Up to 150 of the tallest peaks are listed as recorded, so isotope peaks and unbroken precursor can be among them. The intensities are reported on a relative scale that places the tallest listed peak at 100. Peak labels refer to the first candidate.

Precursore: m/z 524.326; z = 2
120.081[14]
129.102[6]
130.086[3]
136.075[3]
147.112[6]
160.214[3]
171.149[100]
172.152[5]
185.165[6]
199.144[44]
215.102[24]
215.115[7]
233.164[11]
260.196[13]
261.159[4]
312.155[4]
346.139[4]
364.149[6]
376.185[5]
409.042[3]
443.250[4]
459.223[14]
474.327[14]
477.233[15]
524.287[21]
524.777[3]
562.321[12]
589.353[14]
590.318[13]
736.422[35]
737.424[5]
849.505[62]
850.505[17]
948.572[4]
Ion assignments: 147.112 is y1 | 260.196 is y2 | 474.327 is y4 | 589.353 is y5 | 736.422 is y6 | 849.505 is y7 | 948.572 is y8 | 199.144 is b2 | 129.102 is y1-H2O | 130.086 is y1-NH3 | 171.149 is a2 | 233.164 is LF-CO internal | 261.159 is LF internal | 346.139 is FDT-H2O internal | 364.149 is FDT internal | 376.185 is LFD internal | 443.250 is DTLL internal | 477.233 is LFDT internal | 120.081 is immonium F | 172.152 is a2 M+1 | 737.424 is y6 M+1 | 850.505 is y7 M+1
Candidate: VVLFDTLLK (99%)
Molecular formula: C51H86N10O13; Theoretical neutral mass: 1046.6376 Da; Bond coverage: 7 of 8; Order not fixed by the main ion series: T6-L7

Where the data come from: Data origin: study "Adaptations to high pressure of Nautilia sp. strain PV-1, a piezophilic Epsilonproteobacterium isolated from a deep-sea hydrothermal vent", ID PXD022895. Sample species: Nautilia sp. PV-1. Sample conditions: strain: PV-1; material: cells; genome: NZ_CP026530. Proteins were subjected to digestion with trypsin. Instrument for these spectra: Q Exactive HF.